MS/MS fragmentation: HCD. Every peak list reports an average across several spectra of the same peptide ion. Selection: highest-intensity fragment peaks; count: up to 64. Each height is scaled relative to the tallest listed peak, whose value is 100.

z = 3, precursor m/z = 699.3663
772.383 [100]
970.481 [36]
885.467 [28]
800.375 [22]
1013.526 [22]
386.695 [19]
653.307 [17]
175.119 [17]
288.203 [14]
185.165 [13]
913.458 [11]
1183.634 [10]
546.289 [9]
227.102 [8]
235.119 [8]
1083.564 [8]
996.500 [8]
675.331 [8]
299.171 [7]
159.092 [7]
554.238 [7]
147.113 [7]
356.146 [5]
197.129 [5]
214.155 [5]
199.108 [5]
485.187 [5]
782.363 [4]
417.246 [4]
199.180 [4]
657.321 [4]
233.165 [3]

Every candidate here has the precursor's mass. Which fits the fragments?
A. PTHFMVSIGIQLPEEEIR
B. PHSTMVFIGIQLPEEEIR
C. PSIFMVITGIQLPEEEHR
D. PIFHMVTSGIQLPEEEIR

The peptide is PHSTMVFIGIQLPEEEIR (B).

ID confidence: 99%
Ions assigned: 772.383: y_6, 970.481: b_9, 885.467: y_7, 800.375: b_7, 1013.526: y_8, 386.695: y_6++, 653.307: b_6, 175.119: y_1, 288.203: y_2, 913.458: b_8, 1183.634: y_10, 546.289: y_4, 227.102: int(PE), 235.119: b_2, 1083.564: b_10, 996.500: y_8-NH3, 675.331: y_5, 299.171: int(GIQ), 554.238: b_5, 356.146: int(PEE), 199.108: int(PE-CO), 485.187: int(PEEE), 782.363: b_7-H2O, 417.246: y_3, 657.321: y_5-H2O